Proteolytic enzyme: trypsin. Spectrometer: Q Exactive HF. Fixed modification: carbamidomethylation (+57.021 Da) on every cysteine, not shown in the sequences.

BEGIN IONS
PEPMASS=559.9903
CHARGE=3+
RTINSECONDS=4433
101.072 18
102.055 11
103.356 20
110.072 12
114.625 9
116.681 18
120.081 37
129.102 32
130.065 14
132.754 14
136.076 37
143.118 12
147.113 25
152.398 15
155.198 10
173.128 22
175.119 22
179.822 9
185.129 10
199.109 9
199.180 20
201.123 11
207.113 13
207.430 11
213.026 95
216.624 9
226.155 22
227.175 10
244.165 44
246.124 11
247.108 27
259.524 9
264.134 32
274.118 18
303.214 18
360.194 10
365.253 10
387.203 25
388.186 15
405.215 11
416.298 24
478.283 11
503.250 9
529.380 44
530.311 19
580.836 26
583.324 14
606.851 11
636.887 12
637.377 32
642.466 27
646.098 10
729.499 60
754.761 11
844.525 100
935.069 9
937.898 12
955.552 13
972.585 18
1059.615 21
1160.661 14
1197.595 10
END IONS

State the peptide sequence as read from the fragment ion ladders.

A neutral mass of 1676.949 Da follows from the precursor at m/z 559.9903 with charge 3+.

y ions: C-terminus first, starting mass water plus a proton (19.018):
y1 147.113: +128.095 = K
y2 303.214: +156.101 = R
y3 416.298: +113.084 = L/I
y4 529.380: +113.082 = L/I
y5 642.466: +113.086 = L/I
y6 729.499: +87.033 = S
y7 844.525: +115.026 = maybe D
y8 972.585: +128.060 = Q
y9 1059.615: +87.030 = S
y10 1160.661: +101.046 = T
Remainder from the last y ion to MH+: 517.30 = an unread stretch

Putting the steps together: [gap 517.30]TSQ[gap 115.026]SLLLRK. This is not a full sequence. Leu and Ile weigh the same, so both are written L.

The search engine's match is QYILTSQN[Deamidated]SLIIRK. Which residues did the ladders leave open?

517.30 = QYIL (calculated 517.290)
115.026 = N[Deamidated] (calculated 115.027)
Total: 1676.946 Da calculated, 1676.949 Da from the precursor.

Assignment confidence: almost certain, 99%
Annotated peaks: a1 (101.072); y1-H2O (129.102); Imm-Y (136.076); y1 (147.113); internal SL-CO (173.128); internal IL-CO (199.180); internal SL (201.123); internal IL (227.175); a2 (264.134); b2-H2O (274.118); y2 (303.214); y6(2+) (365.253); b3-H2O (387.203); b3-NH3 (388.186); b3 (405.215); y3 (416.298); y8-NH3(2+) (478.283); y4 (529.380); y9(2+) (530.311); y10(2+) (580.836); y11(2+) (637.377); y5 (642.466); y6 (729.499); y7 (844.525); y8-NH3 (955.552); y8 (972.585); y9 (1059.615); y10 (1160.661)